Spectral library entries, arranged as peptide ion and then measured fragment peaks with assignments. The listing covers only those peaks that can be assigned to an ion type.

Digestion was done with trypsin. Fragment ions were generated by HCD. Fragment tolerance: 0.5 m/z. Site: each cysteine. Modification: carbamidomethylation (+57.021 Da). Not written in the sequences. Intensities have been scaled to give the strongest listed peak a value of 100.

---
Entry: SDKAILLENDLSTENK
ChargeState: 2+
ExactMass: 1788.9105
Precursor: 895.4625
mzs: [129.15, 147.14, 244.13, 261.17, 313.24, 331.14, 372.17, 374.14, 384.17, 390.18, 402.13, 403.13, 487.26, 491.23, 497.24, 515.20, 516.18, 578.24, 579.14, 600.39, 610.24, 628.30, 629.31, 691.27, 692.23, 713.37, 741.39, 742.45, 794.58, 806.37, 870.47, 886.66, 920.38, 921.36, 1162.44, 1275.50, 1276.59, 1388.67, 1389.59]
intensities: [68, 9, 12, 22, 19, 21, 6, 4, 42, 8, 100, 12, 20, 21, 9, 82, 15, 34, 5, 14, 5, 50, 12, 23, 6, 7, 26, 6, 25, 11, 9, 18, 29, 8, 8, 21, 12, 8, 6]
label: ["y1-H2O", "y1", "y2-NH3", "y2", "b3-H2O", "b3", "y3-H2O", "a4", "b4-H2O", "y3", "b4", "b4 iso1", "a5", "y4", "b5-H2O", "b5", "b5 iso1", "y5", "y5 iso1", "a6", "b6-H2O", "b6", "b6 iso1", "y6", "y6 iso1", "a7", "b7", "b7 iso1", "y14++", "y7", "b8", "precursor-H2O++", "y8", "y8 iso1", "y10", "y11", "y11 iso1", "y12", "y12 iso1"]
Reliability: 99%

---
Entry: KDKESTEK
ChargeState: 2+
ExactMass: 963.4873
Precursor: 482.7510
mzs: [129.11, 147.09, 227.15, 244.04, 354.12, 361.18, 377.09, 446.12, 464.08, 474.03, 474.72, 593.30, 721.32, 722.24, 818.36, 819.24, 836.33, 837.29]
intensities: [37, 15, 5, 8, 5, 5, 4, 6, 17, 100, 32, 5, 18, 6, 19, 9, 48, 21]
label: ["y1-H2O", "y1", "b2-NH3", "b2", "b3-H2O", "y6++", "y3", "y4-H2O", "y4", "precursor-H2O++", "precursor-NH3++", "y5", "y6", "y6 iso1", "b7", "b7 iso1", "y7", "y7 iso1"]
Reliability: 99%

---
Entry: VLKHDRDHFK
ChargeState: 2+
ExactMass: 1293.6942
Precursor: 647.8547
mzs: [147.14, 185.22, 213.21, 276.20, 294.21, 431.25, 432.32, 541.90, 574.97, 593.27, 598.34, 638.99, 702.29, 703.32, 817.35, 864.40, 865.28, 954.38, 955.31, 1001.45]
intensities: [5, 8, 5, 3, 13, 12, 4, 28, 35, 8, 11, 100, 7, 3, 9, 13, 5, 12, 5, 5]
label: ["y1", "a2", "b2", "y2-H2O", "y2", "y3", "y3 iso1", "y8++", "b9++", "b5", "y9++", "precursor-H2O++", "y5", "y5 iso1", "y6", "b7", "b7 iso1", "y7", "y7 iso1", "b8"]
Reliability: 99%

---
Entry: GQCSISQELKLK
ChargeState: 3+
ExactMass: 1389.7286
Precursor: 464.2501
mzs: [129.16, 147.15, 169.10, 186.09, 260.22, 388.17, 423.38, 458.64, 501.26, 523.54, 603.50, 630.28, 845.45, 846.48]
intensities: [50, 22, 33, 39, 15, 14, 40, 47, 22, 39, 100, 22, 44, 17]
label: ["y1-H2O", "y1", "b2-NH3", "b2", "y2", "y3", "y7++", "precursor-H2O+++", "y4", "y9++", "y10++", "y5", "y7", "y7 iso1"]
Reliability: 99%

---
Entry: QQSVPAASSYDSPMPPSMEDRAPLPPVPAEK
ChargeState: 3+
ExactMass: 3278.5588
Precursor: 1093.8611
mzs: [239.14, 257.13, 276.18, 326.14, 327.16, 344.16, 443.15, 444.24, 445.22, 587.90, 737.39, 738.35, 751.37, 867.66, 916.17, 946.66, 947.37, 1212.91, 1299.49, 1335.43, 1419.43, 1512.53]
intensities: [15, 31, 5, 28, 48, 25, 20, 84, 20, 6, 66, 21, 5, 9, 100, 34, 22, 7, 6, 9, 88, 14]
label: ["b2-H2O", "b2", "y2", "b3-H2O", "b3-NH3", "b3", "b4", "y4", "y4 iso1", "y11++", "y7", "y7 iso1", "b8-H2O", "y16++", "y17++", "y27+++", "y9", "y22++", "y24++", "y25++", "y27++", "y29++"]
Reliability: 99%

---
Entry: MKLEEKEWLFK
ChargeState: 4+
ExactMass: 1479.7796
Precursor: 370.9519
mzs: [120.11, 129.13, 147.12, 159.13, 276.19, 294.19, 355.04, 407.17, 445.14, 593.35, 722.35]
intensities: [9, 30, 16, 6, 2, 19, 100, 4, 10, 3, 2]
label: ["Imm-F", "y1-H2O", "y1", "Imm-W", "y2-H2O", "y2", "b3-H2O", "y3", "b7++ or y10-NH3+++", "y4", "y5"]
Reliability: 99%